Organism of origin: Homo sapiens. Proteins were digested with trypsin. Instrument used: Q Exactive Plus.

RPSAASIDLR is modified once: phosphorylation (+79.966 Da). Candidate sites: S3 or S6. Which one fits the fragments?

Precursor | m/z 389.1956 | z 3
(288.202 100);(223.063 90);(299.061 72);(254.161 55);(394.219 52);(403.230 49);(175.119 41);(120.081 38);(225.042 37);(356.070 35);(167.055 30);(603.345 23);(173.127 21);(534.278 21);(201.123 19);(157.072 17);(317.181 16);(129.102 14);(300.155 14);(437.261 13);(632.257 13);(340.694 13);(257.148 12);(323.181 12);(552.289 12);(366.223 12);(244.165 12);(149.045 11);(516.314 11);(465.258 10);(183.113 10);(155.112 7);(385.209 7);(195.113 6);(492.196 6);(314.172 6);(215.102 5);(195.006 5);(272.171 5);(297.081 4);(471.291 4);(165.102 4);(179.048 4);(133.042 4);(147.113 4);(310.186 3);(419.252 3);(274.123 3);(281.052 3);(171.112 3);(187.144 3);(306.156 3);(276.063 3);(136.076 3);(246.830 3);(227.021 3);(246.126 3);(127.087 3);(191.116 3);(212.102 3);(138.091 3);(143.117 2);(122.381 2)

S3, not S6, is consistent with b4 at 492.196 and y5 at 603.345. The residue carrying it is S3: RPS(+79.97)AASIDLR.

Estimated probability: 99%
What each peak is:
ion	m/z
y1	175.12
b2	254.16
y2	288.20
b3-98	323.18
b4-98	394.22
y3	403.23
b5-98	465.26
b4	492.20
y4	516.31
b6-98	552.29
y5	603.35
b6-18	632.26